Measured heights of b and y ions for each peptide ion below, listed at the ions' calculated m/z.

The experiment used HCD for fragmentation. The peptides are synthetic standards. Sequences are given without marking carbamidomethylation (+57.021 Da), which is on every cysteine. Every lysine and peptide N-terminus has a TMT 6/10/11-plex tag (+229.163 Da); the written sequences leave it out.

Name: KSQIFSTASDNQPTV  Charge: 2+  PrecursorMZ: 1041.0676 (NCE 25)
219.134: 2 "y2"
316.187: 26 "y3"
444.245: 2 "y4"
558.288: 2 "y5"
587.428: 2 "b1"
661.398: 3 "b8^2"
704.914: 2 "b9^2"
760.347: 2 "y7"
762.427: 18 "b10^2"
802.519: 1 "b3"
819.449: 9 "b11^2"
831.384: 1 "y8"
883.478: 100 "b12^2"
915.603: 4 "b4"
932.004: 5 "b13^2"
982.528: 17 "b14^2"
1062.671: 4 "b5"
1149.703: 2 "b6"
1250.751: 2 "b7"
1321.788: 3 "b8"
1408.820: 1 "b9"
1523.847: 3 "b10"
1637.890: 2 "b11"
1765.948: 5 "b12"

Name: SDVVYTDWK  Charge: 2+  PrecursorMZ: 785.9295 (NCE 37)
317.202: 28 "b1"
376.276: 51 "y1"
432.229: 100 "b2"
531.298: 54 "b3"
562.355: 81 "y2"
630.366: 42 "b4"
677.382: 10 "y3"
778.430: 15 "y4"
793.429: 17 "b5"
894.477: 7 "b6"
941.493: 22 "y5"
1009.504: 39 "b7"
1040.561: 10 "y6"
1139.630: 8 "y7"
1195.583: 6 "b8"
1254.657: 5 "y8"

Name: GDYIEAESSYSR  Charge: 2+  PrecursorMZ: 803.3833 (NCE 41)
175.119: 57 "y1"
262.151: 9 "y2"
287.192: 14 "b1"
402.219: 100 "b2"
425.214: 9 "y3"
512.246: 10 "y4"
565.282: 67 "b3"
599.278: 53 "y5"
678.366: 54 "b4"
728.321: 9 "y6"
799.358: 46 "y7"
807.409: 83 "b5"
878.446: 41 "b6"
928.401: 21 "y8"
1007.488: 25 "b7"
1041.485: 13 "y9"
1094.520: 13 "b8"
1181.552: 11 "b9"
1204.548: 53 "y10"
1319.575: 6 "y11"
1431.648: 18 "b11"

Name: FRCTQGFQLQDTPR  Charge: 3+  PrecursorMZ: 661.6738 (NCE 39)
175.119: 54 "y1"
267.173: 11 "b2^2"
272.172: 39 "y2"
347.189: 4 "b3^2"
373.219: 100 "y3"
377.239: 9 "b1"
397.713: 4 "b4^2"
461.742: 11 "b5^2"
488.246: 17 "y4"
490.253: 27 "b6^2"
533.340: 5 "b2"
563.787: 33 "b7^2"
616.305: 25 "y5"
627.816: 81 "b8^2"
684.358: 18 "b9^2"
693.370: 4 "b3"
729.389: 33 "y6"
748.388: 11 "b10^2"
794.418: 5 "b4"
805.901: 48 "b11^2"
856.425: 4 "b12^2"
857.448: 13 "y7"
904.951: 5 "b13^2"
922.477: 4 "b5"
979.498: 5 "b6"
1004.516: 5 "y8"
1061.537: 11 "y9"
1126.567: 7 "b7"
1254.625: 3 "b8"

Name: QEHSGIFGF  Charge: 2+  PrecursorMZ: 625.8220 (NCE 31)
166.086: 8 "y1"
223.108: 8 "y2"
356.185: 18 "b4^2"
358.229: 2 "b1"
370.176: 10 "y3"
384.696: 100 "b5^2"
441.238: 63 "b6^2"
487.271: 10 "b2"
514.772: 19 "b7^2"
543.282: 16 "b8^2"
624.330: 20 "b3"
711.362: 9 "b4"
768.384: 30 "b5"
881.468: 28 "b6"
1028.536: 3 "b7"
1085.558: 1 "b8"

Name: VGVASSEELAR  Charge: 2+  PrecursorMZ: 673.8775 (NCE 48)
175.119: 100 "y1"
246.156: 14 "y2"
329.239: 31 "b1"
359.240: 27 "y3"
386.260: 44 "b2"
485.328: 37 "b3"
488.283: 15 "y4"
556.366: 21 "b4"
617.325: 1 "y5"
643.398: 13 "b5"
704.357: 3 "y6"
730.430: 9 "b6"
791.389: 3 "y7"
859.472: 13 "b7"
862.427: 5 "y8"
961.495: 3 "y9"
988.515: 7 "b8"
1018.516: 7 "y10"